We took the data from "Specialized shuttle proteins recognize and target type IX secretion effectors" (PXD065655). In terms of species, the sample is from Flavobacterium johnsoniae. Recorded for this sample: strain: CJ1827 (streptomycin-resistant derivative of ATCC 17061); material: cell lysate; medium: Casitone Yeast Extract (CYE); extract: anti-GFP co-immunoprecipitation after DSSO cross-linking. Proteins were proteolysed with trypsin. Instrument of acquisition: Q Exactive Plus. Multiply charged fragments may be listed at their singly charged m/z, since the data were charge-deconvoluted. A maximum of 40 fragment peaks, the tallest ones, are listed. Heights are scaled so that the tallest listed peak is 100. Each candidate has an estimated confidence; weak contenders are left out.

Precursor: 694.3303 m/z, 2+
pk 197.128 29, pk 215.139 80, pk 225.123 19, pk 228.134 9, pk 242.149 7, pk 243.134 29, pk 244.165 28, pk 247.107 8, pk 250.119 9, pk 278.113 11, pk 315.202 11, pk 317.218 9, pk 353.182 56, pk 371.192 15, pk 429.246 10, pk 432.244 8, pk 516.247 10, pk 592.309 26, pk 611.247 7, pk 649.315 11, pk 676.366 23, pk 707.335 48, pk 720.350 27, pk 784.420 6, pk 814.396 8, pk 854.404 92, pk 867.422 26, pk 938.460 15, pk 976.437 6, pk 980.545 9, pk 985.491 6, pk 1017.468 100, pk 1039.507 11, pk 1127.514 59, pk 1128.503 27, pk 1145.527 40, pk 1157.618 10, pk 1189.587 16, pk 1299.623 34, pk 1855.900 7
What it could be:
1. EIQYFDYNAPK (99%)
Molecular formula: C65H90N14O20 | Backbone bonds with an ion: 8 of 10
Assignments: 1017.468 [y8], 854.404 [y7], 215.139 [a2], 1127.514 [y9-H2O], 353.182 [b3-H2O], 707.335 [y6], 1145.527 [y9], 243.134 [b2], 244.165 [y2], 1128.503 [y9-NH3], 592.309 [y5], 225.123 [b2-H2O], 371.192 [b3], 278.113 [int YN], 315.202 [y3], 516.247 [b4-H2O], 429.246 [y4], 250.119 [int YN-CO], 242.149 [int IQ]